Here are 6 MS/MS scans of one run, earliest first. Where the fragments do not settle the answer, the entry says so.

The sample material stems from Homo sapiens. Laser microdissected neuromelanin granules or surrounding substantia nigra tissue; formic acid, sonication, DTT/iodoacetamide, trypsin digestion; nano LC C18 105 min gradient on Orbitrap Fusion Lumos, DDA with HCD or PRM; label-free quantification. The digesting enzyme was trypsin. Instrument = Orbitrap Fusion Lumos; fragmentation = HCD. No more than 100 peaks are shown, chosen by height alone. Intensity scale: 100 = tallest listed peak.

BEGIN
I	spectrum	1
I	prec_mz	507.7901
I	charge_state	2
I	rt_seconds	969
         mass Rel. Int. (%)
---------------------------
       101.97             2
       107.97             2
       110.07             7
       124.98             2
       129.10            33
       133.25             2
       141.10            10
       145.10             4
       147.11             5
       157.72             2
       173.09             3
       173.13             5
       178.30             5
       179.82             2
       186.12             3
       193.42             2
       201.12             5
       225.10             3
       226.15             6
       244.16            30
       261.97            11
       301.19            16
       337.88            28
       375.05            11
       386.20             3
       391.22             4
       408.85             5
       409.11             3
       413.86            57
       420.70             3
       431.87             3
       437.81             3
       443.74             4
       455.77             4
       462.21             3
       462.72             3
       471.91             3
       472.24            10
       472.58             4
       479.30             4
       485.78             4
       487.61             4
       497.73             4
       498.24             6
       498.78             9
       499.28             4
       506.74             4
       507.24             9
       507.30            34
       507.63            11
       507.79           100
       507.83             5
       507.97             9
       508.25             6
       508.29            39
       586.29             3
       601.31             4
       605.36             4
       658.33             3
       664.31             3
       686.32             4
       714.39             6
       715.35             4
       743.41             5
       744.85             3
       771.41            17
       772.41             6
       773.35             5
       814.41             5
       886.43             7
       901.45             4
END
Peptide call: KSH[+57.0215]TFLPK
Chance of being right: 55%
Alternative assignments: K[+57.0215]SHTFLPK, probability 10%
These differ only in where the modification sits.
Peak annotations (best match): imm(H) = 110.07, y1-H2O = 129.10, y1 = 147.11, y2-H2O = 226.15, y2 = 244.16, b6^2 = 386.20, y6-H2O^2 = 391.22, y7^2 = 443.74, precursor-H2O^2 = 498.78, precursor-H2O^2 13C = 499.28, precursor^2 = 507.79, y5 = 605.36, b5 = 658.33, a6 = 743.41, b6 = 771.41, b6 13C = 772.41

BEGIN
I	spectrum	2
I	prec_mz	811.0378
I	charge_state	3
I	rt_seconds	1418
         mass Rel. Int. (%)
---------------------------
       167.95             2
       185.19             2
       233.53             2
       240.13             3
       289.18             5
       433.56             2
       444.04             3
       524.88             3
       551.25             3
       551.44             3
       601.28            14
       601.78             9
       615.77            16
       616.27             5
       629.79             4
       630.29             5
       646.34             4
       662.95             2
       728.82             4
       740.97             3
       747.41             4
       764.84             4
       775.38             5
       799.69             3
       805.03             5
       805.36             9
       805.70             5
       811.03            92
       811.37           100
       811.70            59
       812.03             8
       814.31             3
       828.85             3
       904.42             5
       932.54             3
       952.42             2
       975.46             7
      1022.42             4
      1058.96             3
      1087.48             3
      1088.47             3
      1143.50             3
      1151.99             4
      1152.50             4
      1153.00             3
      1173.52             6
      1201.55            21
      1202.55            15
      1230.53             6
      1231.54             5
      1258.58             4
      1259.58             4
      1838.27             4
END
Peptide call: KEAAEEK[+57.0215]EEEPEAEEEEVAAK
Chance of being right: 10%
Alternative assignments: [+57.0215]-KEAAEEKEEEPEAEEEEVAAK, probability 10%; KEAAE[+57.0215]EKEEEPEAEEEEVAAK, probability 10%; KEAAEE[+57.0215]KEEEPEAEEEEVAAK, probability 10%
These differ only in where the modification sits.
Peak annotations (best match): b2-H2O = 240.13, y3 = 289.18, b9^2 = 551.25, y11^2 = 601.28, y11^2 13C = 601.78, b10^2 = 615.77, b10^2 13C = 616.27, y6 = 646.34, b12^2 = 728.82, y7 = 775.38, precursor-H2O^3 = 805.03, precursor-NH3^3 = 805.36, precursor-NH3^3 13C = 805.70, precursor^3 = 811.03, precursor^3 13C = 811.37, precursor^3 13C2 = 811.70, precursor^3 13C3 = 812.03, b14^2 = 828.85, y8 = 904.42, y9 = 975.46, b17^2 = 1022.42, y19^2 = 1087.48, y20^2 = 1151.99, y20^2 13C = 1152.50, y20^2 13C2 = 1153.00, y11 = 1201.55, a10 = 1202.55, b10 = 1230.53, b10 13C = 1231.54

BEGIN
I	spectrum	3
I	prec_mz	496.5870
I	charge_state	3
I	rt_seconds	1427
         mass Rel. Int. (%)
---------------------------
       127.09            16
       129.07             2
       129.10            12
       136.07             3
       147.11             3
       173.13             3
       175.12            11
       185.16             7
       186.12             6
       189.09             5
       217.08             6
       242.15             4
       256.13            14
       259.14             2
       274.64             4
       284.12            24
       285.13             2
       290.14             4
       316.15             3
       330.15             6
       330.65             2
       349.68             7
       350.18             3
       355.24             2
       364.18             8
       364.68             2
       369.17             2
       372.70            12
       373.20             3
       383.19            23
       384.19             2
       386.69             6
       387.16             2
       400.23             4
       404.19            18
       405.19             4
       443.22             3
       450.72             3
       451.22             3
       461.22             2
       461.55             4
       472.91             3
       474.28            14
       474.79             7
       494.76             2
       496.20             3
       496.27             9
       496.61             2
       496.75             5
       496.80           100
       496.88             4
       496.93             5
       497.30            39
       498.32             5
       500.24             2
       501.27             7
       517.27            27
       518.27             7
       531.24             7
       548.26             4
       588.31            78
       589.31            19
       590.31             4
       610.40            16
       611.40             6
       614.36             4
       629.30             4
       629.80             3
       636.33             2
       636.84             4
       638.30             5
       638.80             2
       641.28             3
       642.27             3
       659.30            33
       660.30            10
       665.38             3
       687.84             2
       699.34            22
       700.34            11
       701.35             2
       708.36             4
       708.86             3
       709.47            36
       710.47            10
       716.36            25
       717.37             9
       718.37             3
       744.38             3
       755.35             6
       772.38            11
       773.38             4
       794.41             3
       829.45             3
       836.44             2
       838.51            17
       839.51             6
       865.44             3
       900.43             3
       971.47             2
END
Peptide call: SEK[+57.0215]EQLQALNDR
Chance of being right: 40%
Alternative assignments: SEKE[+57.0215]QLQALNDR, probability 35%
These differ only in where the modification sits.
Peak annotations (best match): y1 = 175.12, a2 = 189.09, b2 = 217.08, int(QL) = 242.15, y4^2 = 259.14, y2 = 290.14, b5^2 = 330.15, b5^2 13C = 330.65, y6-H2O^2 = 349.68, y6-H2O^2 13C = 350.18, b6^2 = 386.69, y3-NH3 = 387.16, y3 = 404.19, y3 13C = 405.19, int(K[+57.0215]EQ) = 443.22, b7^2 = 450.72, b7^2 13C = 451.22, y4-NH3 = 500.24, y4 = 517.27, y4 13C = 518.27, b4 = 531.24, y5 = 588.31, y5 13C = 589.31, y5 13C2 = 590.31, y10^2 = 636.33, b5-H2O = 641.28, b5-NH3 = 642.27, b5 = 659.30, b5 13C = 660.30, y6-NH3 = 699.34, y6-NH3 13C = 700.34, y6-NH3 13C2 = 701.35, y6 = 716.36, y6 13C = 717.37, y6 13C2 = 718.37, a6 = 744.38, b6-NH3 = 755.35, b6 = 772.38, b6 13C = 773.38, y7 = 829.45, b7 = 900.43, b8 = 971.47

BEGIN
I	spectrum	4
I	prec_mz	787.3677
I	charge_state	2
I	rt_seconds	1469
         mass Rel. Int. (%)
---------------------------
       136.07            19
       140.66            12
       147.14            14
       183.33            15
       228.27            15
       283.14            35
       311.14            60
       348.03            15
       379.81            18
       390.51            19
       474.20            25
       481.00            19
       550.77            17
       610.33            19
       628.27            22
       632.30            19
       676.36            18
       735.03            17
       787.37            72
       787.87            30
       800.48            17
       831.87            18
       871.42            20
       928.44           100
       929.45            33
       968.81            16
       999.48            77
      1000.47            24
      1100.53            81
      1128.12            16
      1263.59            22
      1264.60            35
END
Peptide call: FYYTAGSSSPTH[+57.0215]AK
Chance of being right: 35%
Alternative assignments: none in contention
Peak annotations: imm(Y) = 136.07, a2 = 283.14, b2 = 311.14, b3 = 474.20, y11^2 = 550.77, y5 = 610.33, b5-H2O = 628.27, y12^2 = 632.30, precursor^2 = 787.37, precursor^2 13C = 787.87, y8 = 871.42, y9 = 928.44, y9 13C = 929.45, y10 = 999.48, y10 13C = 1000.47, y11 = 1100.53, y12 = 1263.59

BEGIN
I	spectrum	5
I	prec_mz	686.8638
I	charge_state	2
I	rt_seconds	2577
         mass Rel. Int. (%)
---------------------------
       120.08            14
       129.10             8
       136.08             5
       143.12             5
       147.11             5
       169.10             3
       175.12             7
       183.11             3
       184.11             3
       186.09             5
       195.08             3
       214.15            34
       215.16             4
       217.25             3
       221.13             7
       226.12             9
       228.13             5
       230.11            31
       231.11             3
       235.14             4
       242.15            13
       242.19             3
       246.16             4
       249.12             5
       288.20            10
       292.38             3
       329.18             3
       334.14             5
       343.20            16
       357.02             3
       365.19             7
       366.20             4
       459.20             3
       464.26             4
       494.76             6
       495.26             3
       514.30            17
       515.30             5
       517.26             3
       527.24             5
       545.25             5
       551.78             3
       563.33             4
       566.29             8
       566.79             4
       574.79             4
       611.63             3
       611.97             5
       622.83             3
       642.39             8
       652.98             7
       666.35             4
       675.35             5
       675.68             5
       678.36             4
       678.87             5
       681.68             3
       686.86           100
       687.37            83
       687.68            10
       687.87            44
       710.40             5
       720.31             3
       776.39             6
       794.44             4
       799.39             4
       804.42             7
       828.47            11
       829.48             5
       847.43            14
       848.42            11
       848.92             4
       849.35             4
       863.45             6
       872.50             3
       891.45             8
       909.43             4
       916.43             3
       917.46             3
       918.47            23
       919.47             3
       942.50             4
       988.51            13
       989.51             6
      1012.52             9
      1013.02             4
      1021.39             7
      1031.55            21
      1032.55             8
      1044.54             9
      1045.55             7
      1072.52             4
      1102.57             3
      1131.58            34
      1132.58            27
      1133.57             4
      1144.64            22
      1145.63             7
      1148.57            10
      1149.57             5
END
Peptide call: [+57.0215]-ALSSEWKPEIR
Chance of being right: 85%
Alternative assignments: none in contention
Precursor mass error: -1.2 ppm; Residues the ladder does not order: S4-E5, P8-E9
Peak annotations: y1 = 175.12, a2 = 214.15, a2 13C = 215.16, b2 = 242.15, y2 = 288.20, b3 = 329.18, y4 = 514.30, y4 13C = 515.30, a5 = 517.26, b5-H2O = 527.24, b5 = 545.25, y9^2 = 566.29, y9^2 13C = 566.79, y10^2 = 622.83, y5 = 642.39, precursor^2 = 686.86, precursor^2 13C = 687.37, precursor^2 13C2 = 687.87, y6 = 828.47, y6 13C = 829.48, y8 = 1044.54, y8 13C = 1045.55, y9 = 1131.58, y9 13C = 1132.58

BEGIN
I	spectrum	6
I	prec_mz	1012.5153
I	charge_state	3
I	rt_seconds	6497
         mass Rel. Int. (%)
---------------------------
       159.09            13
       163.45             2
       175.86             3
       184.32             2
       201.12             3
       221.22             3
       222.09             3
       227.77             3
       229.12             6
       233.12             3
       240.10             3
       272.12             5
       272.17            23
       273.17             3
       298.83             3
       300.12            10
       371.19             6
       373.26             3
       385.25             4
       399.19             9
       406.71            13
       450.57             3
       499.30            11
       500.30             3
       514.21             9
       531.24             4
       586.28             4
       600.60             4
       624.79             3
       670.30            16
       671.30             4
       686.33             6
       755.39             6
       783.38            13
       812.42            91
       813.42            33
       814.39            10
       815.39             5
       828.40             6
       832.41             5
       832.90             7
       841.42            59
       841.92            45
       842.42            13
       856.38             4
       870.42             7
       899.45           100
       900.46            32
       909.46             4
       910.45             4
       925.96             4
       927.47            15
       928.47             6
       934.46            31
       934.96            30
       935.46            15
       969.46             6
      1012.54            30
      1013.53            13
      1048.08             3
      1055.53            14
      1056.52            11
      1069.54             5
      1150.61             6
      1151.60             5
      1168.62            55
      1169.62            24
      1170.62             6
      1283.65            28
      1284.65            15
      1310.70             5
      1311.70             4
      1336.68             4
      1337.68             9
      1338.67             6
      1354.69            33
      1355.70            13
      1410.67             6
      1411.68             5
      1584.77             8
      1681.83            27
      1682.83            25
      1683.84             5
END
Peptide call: VELSEQQLQLWPSDVDK[+27.9949]LSPTDNLPR
Chance of being right: 90%
Alternative assignments: none in contention
Precursor mass error: -0.2 ppm; Residues the ladder does not order: V1-E2, L3-Q6, S13-V15, D16-L18, P20-D22, P25-R26
Peak annotations: imm(W) = 159.09, a2 = 201.12, b2 = 229.12, int(DK[+27.9949]) = 272.12, y2 = 272.17, y2 13C = 273.17, int(PSD) = 300.12, int(VDK[+27.9949]) = 371.19, y3 = 385.25, int(PSDV) = 399.19, y7^2 = 406.71, y4 = 499.30, y4 13C = 500.30, int(PSDVD) = 514.21, int(PSDVDK[+27.9949]) = 670.30, int(PSDVDK[+27.9949]) 13C = 671.30, b6 = 686.33, y7 = 812.42, y7 13C = 813.42, b7 = 814.39, b7 13C = 815.39, y15-H2O^2 = 832.41, y15-NH3^2 = 832.90, y15^2 = 841.42, y15^2 13C = 841.92, y15^2 13C2 = 842.42, y8 = 899.45, y8 13C = 900.46, b8-H2O = 909.46, b8-NH3 = 910.45, b8 = 927.47, b8 13C = 928.47, y16^2 = 934.46, y16^2 13C = 934.96, y16^2 13C2 = 935.46, b9 = 1055.53, b10-H2O = 1150.61, b10-H2O 13C = 1151.60, b10 = 1168.62, b10 13C = 1169.62, b10 13C2 = 1170.62, y11 = 1283.65, y11 13C = 1284.65, b11-H2O = 1336.68, y23-H2O^2 = 1338.67, b11 = 1354.69, b11 13C = 1355.70, y14 = 1584.77, y15 = 1681.83, y15 13C = 1682.83, y15 13C2 = 1683.84